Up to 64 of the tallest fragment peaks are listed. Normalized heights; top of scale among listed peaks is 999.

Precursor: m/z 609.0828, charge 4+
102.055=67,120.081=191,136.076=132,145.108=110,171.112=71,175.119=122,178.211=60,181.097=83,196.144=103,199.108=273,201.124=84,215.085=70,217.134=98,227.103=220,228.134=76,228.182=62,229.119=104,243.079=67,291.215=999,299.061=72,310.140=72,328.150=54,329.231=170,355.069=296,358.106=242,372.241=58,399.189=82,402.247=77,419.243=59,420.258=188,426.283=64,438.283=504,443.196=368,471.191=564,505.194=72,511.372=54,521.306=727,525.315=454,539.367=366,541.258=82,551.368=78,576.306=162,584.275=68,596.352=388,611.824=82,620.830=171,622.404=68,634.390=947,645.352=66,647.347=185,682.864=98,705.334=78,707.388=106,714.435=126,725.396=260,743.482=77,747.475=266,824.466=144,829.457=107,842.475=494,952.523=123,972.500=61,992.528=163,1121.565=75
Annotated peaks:
291.215 y1
438.283 y2
525.315 y3
596.352 y4
725.396 y5
824.466 y6
952.523 y8
329.231 b2
426.283 b3
539.367 b4
842.475 b7
707.388 y5-H2O
622.404 b5-H2O
511.372 a4
228.134 AVG internal
310.140 PTE-H2O internal
328.150 PTE internal
399.189 PTEA internal
541.258 PTEAAA internal
102.055 imm. E
120.081 imm. F
145.108 tag ion
Peptide: (+144.10)-LAPITSDPTEAAAVGAVEASFK(+144.10), almost certain, 99%
Molecular formula: C103[13C]6H177N25[15N]2O35; Monoisotopic mass: 2432.3042 Da; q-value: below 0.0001; Order taken from the database: L1-A2, T5-D7, P8-V14, G15-A16

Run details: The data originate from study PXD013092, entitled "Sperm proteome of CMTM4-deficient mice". Species: Mus musculus. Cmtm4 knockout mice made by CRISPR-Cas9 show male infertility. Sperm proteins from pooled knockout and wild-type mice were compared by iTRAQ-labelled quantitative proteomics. Sample conditions: material: sperm; itraq mix: Cmtm4 knockout and wild type. Digestion was done with trypsin. The mass spectrometer used for acquisition was Q Exactive.